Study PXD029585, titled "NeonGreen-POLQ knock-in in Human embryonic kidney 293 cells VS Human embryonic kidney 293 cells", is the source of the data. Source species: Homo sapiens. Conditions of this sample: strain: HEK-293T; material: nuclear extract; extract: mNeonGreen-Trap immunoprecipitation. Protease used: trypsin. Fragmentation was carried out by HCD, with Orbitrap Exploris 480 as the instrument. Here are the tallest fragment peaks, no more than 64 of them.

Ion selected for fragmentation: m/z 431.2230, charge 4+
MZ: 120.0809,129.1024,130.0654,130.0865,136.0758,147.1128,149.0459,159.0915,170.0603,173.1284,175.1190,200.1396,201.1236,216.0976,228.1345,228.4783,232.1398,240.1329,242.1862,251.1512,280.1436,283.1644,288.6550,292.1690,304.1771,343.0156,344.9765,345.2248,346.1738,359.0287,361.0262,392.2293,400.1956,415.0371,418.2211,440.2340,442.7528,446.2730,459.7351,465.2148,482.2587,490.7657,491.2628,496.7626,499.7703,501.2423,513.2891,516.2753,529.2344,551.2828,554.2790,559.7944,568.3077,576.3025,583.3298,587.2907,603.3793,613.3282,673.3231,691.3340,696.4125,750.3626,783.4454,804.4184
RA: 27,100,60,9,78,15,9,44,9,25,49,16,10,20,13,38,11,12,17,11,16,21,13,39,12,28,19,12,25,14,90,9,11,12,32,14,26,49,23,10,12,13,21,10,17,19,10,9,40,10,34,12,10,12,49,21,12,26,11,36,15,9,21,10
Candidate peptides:
1) RFNWSLNLHNHQR: 99%
Calculated monoisotopic mass: 1720.8659 Da; Backbone bonds with an ion: 10 of 12; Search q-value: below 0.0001; Organism: Homo sapiens; Measured neutral mass: 1720.863 Da; Order taken from the database: R1-F2, H11-Q12
Ions assigned: y1 at 175.12 | imm W at 159.09 | b5 at 691.33 | y4 at 554.28 | b3 at 418.22 | imm F at 120.08 | b5++ at 346.17 | b7++ at 459.74 | int NWSL at 501.24 | y3 at 440.23 | b2 at 304.18 | y9++ at 559.79 | b5-H2O at 673.32 | y9-NH3++ at 551.28 | b6 at 804.42 | b8++ at 516.28